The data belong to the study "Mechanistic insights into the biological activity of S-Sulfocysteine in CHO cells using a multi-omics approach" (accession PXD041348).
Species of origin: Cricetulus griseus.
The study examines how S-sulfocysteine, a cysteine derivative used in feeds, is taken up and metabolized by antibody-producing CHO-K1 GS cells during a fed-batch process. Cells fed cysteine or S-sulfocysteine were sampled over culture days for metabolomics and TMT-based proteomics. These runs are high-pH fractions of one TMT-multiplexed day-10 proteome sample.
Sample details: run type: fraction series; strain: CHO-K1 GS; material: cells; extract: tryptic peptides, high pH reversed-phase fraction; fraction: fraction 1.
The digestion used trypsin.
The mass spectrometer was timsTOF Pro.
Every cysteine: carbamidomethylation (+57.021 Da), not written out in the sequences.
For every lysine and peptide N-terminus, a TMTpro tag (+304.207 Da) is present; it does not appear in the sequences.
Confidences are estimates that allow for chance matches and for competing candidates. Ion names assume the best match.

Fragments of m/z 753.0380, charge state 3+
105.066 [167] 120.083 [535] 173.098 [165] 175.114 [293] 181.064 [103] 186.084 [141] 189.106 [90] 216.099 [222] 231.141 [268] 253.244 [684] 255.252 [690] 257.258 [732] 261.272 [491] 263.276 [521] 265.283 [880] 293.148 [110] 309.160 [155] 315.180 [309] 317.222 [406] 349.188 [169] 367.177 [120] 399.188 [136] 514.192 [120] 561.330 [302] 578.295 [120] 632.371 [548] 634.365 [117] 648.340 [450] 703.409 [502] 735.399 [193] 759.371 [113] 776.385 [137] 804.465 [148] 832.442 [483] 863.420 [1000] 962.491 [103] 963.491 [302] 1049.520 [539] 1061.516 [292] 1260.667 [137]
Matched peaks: [(349.188, "y3"), (648.340, "y6"), (776.385, "y7"), (863.420, "y8"), (962.491, "y9"), (1049.520, "y10"), (561.330, "b3"), (632.371, "b4"), (703.409, "b5"), (832.442, "b6"), (1061.516, "b8"), (759.371, "y7-NH3"), (120.083, "immonium F")]
Potential peptides:
* AANAAENDFSVSQAEVSSR (near certain)
Intensity explained: 40%; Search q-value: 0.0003; Residues whose order the peaks leave open: A1-N3, N7-D8, A14-V16, S17-R19